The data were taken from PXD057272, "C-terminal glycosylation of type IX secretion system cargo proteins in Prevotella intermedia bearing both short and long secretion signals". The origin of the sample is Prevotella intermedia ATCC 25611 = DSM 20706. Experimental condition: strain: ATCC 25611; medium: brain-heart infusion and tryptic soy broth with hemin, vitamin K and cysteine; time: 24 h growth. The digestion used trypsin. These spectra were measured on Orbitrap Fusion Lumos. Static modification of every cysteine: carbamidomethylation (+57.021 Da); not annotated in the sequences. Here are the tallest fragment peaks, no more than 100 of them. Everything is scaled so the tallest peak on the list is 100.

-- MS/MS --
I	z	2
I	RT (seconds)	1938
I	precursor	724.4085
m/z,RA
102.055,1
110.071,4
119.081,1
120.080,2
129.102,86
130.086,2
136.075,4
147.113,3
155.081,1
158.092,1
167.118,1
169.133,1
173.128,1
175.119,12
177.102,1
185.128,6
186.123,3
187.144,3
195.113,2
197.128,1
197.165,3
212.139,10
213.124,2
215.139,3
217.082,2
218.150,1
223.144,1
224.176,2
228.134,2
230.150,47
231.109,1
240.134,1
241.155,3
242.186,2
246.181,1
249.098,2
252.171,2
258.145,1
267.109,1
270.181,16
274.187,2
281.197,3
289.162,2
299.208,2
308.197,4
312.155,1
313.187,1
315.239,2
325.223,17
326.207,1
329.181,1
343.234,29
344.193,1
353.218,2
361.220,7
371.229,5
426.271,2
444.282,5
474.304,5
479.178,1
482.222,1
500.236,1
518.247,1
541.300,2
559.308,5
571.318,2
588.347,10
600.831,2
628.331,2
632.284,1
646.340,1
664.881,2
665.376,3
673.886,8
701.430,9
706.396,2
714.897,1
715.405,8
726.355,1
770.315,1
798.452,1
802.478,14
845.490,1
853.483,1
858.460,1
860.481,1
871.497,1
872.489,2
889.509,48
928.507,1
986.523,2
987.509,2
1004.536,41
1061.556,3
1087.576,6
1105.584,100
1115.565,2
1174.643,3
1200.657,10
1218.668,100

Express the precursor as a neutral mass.
In daltons, 1446.802, from (m/z − 1.00728) × 2.

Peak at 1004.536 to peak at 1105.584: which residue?
Delta = 101.048; match: threonine (T) (residue mass 101.048).

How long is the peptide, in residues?
The peptide has 13 residues.

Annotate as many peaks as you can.
158.092 (y1-NH3), 175.119 (y1), 187.144 (int LT-CO), 197.128 (int LT-H2O), 212.139 (b2-H2O), 213.124 (b2-NH3), 215.139 (int LT), 217.082 (int TD), 228.134 (int LN), 230.150 (b2), 242.186 (int KL), 274.187 (y2), 315.239 (a3), 325.223 (b3-H2O), 326.207 (b3-NH3), 329.181 (int TLN), 343.234 (b3), 344.193 (y3-NH3), 361.220 (y3), 426.271 (b4-H2O), 444.282 (b4), 474.304 (y4), 541.300 (b5-H2O), 559.308 (b5), 571.318 (y5-NH3), 588.347 (y5), 600.831 (y11-H2O++), 628.331 (b6-H2O), 646.340 (b6), 664.881 (y12-H2O++), 665.376 (y12-NH3++), 673.886 (y12++), 701.430 (y6), 715.405 (prec-H2O++), 802.478 (y7), 871.497 (y8-H2O), 872.489 (y8-NH3), 889.509 (y8), 986.523 (y9-H2O), 987.509 (y9-NH3), 1004.536 (y9), 1087.576 (y10-H2O), 1105.584 (y10), 1200.657 (y11-H2O), 1218.668 (y11)

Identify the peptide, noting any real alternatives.
TKLTDSTLNLSVR (99%)

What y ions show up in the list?
y1, y2, y3, y4, y5, y6, y7, y8, y9, y10, y11 and y12.